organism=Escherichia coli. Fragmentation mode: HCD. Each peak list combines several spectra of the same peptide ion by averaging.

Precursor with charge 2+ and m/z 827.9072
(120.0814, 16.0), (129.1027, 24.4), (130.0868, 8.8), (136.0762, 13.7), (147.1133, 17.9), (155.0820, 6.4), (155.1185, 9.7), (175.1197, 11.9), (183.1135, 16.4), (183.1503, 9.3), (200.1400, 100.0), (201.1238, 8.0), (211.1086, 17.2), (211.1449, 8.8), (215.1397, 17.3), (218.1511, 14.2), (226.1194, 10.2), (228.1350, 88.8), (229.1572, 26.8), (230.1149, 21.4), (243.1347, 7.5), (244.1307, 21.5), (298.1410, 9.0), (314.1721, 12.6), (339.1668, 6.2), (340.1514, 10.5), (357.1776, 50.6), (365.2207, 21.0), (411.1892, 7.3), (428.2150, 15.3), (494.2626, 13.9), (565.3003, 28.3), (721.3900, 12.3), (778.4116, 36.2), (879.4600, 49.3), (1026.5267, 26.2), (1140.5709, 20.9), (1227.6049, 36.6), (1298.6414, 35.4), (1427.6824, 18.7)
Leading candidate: NLEASNFTGGVAEFAK, very high
PTMs: none | Molecular formula: C73H111N19O25 | Monoisotopic mass: 1653.7999 Da | Explained intensity: 81%
Ions assigned:
| m/z | ion |
|---|---|
| 200.1400 | a2 |
| 228.1350 | b2 |
| 357.1776 | b3 |
| 879.4600 | y9 |
| 1227.6049 | y12 |
| 778.4116 | y8 |
| 1298.6414 | y13 |
| 565.3003 | y5 |
| 1026.5267 | y10 |
| 129.1027 | y1-18 |
| 365.2207 | y3 |
| 1140.5709 | y11 |
| 1427.6824 | y14 |
| 147.1133 | y1 |
| 215.1397 | int(LE-28) |
| 211.1086 | b2-17 |
| 120.0814 | imm. F |
| 428.2150 | b4 |
| 218.1511 | y2 |
| 494.2626 | y4 |
| 314.1721 | int(LEA) |
| 721.3900 | y7 |
| 340.1514 | b3-17 |
| 130.0868 | y1-17 |
| 201.1238 | y2-17 |
| 243.1347 | int(LE) |
| 411.1892 | b4-17 |
| 339.1668 | b3-18 |